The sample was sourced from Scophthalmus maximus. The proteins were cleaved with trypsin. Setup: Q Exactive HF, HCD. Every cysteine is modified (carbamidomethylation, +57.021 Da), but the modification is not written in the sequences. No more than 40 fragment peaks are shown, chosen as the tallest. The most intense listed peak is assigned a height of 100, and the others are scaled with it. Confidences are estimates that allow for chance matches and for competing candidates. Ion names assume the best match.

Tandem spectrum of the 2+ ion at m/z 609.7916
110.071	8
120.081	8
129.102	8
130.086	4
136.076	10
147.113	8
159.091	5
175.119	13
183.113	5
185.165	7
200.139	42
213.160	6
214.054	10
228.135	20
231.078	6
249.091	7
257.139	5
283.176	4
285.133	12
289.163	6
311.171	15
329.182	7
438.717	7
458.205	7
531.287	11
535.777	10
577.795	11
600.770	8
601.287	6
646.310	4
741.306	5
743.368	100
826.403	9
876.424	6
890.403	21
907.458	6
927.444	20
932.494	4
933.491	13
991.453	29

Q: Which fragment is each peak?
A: y1 (175.119) | y2 (289.163) | y4 (531.287) | y5 (646.310) | y6 (743.368) | y7 (890.403) | y8 (991.453) | b2 (228.135) | b3 (329.182) | y7-CH4SO (826.403) | b3-H2O (311.171) | b4-H2O (458.205) | a2 (200.139) | parent-CH4SO++ (577.795) | internal-TM[Oxidation]-H2O (231.078) | internal-TM[Oxidation] (249.091)

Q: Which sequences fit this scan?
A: NLTM[Oxidation]PDLENR, very strong, 99%